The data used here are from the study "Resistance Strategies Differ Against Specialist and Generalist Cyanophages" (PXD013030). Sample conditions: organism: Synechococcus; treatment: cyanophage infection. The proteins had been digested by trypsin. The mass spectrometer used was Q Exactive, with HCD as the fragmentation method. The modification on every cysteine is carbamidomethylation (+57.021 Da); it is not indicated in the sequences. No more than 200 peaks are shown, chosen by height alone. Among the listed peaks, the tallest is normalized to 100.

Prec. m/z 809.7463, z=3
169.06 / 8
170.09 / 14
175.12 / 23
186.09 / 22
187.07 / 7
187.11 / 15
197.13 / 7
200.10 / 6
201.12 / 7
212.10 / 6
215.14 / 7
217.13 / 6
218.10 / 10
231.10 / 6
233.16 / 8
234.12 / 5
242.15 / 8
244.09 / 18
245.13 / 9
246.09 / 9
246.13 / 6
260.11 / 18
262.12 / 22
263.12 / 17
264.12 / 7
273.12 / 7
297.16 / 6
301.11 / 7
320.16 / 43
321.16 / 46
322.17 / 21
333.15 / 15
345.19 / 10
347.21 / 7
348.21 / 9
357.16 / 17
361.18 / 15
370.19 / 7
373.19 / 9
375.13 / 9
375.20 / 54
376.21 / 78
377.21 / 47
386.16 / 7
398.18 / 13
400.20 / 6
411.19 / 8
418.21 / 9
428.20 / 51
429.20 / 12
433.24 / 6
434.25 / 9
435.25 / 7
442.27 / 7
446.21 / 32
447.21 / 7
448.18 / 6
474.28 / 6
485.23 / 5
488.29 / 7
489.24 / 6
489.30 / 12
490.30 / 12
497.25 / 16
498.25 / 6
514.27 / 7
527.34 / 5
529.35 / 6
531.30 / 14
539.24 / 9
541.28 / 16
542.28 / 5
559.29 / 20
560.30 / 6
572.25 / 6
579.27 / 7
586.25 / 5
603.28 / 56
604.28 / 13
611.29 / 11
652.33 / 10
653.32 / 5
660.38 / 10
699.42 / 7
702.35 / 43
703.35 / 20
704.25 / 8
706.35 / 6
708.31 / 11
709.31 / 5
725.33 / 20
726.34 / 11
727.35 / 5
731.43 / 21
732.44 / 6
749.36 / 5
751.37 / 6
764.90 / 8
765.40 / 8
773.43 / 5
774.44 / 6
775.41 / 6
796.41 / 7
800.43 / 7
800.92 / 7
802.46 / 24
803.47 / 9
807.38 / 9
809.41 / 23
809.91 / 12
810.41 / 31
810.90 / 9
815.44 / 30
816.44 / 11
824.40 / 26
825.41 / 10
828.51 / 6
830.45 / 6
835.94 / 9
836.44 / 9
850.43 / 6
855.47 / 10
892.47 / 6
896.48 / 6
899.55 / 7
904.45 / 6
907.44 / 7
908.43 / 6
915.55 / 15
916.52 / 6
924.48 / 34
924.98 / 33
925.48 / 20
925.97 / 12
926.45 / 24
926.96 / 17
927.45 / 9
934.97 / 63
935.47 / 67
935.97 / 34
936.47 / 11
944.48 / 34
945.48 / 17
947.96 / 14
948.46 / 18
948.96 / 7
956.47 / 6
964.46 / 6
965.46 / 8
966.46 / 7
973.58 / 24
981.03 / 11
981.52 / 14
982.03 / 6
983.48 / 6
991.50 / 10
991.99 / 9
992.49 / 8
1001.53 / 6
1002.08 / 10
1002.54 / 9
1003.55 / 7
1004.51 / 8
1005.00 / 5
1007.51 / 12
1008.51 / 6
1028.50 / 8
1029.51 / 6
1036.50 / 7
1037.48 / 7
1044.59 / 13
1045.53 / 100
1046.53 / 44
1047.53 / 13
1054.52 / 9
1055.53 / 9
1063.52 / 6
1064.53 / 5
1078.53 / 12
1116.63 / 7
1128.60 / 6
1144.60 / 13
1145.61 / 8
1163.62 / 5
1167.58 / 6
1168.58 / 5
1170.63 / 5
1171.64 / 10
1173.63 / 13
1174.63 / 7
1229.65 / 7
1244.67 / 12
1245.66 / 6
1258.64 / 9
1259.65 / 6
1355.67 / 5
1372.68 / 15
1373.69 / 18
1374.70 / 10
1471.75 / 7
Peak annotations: 175.12 -> y1 +R; 361.18 -> y3 +GE; 489.24 -> y4 +Q; 603.28 -> y5 +N; 702.35 -> y6 +V; 815.44 -> y7 +L; 944.48 -> y8 +E; 1045.53 -> y9 +T; 1144.60 -> y10 +V; 1258.64 -> y11 +N; 1372.68 -> y12 +N; 1471.75 -> y13 +V; 934.97 -> y17^2; 991.50 -> y18^2 +I; 187.11 -> b2 +SV; 446.21 -> b5 +MGA; 559.29 -> b6 +I; 956.47 -> b10; 1028.50 -> y9-NH3; 1355.67 -> y12-NH3; 357.16 -> b4-H2O; 428.20 -> b5-H2O; 541.28 -> b6-H2O; 418.21 -> a5; 531.30 -> a6; 212.10 -> PGG internal; 242.15 -> GAI internal; 260.11 -> MGA internal; 373.19 -> MGAI internal; 398.18 -> PGGW internal; 497.25 -> PGGWV internal; 611.29 -> PGGWVN internal; 429.20 -> b5-H2O iso1; 447.21 -> b5 iso1; 498.25 -> PGGWV internal iso1; 542.28 -> b6-H2O iso1; 560.30 -> b6 iso1; 604.28 -> y5 iso1; 703.35 -> y6 iso1; 816.44 -> y7 iso1; 935.47 -> y17^2 iso1; 935.97 -> y17^2 iso2; 936.47 -> y17^2 iso3; 945.48 -> y8 iso1; 991.99 -> y18^2 iso1; 992.49 -> y18^2 iso2; 1029.51 -> y9-NH3 iso1; 1046.53 -> y9 iso1; 1047.53 -> y9 iso2; 1145.61 -> y10 iso1; 1259.65 -> y11 iso1; 1373.69 -> y12 iso1; 1374.70 -> y12 iso2
Hits:
1. SVMGAIPGGWVNNVTELVNQGER: 0.90
Modified residues: none; Elemental formula: C104H167N31O34S; Calculated monoisotopic mass: 2426.2012 Da; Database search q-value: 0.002; Stretches of unproven order: S1-V2, M3-A5, P7-W10, G21-E22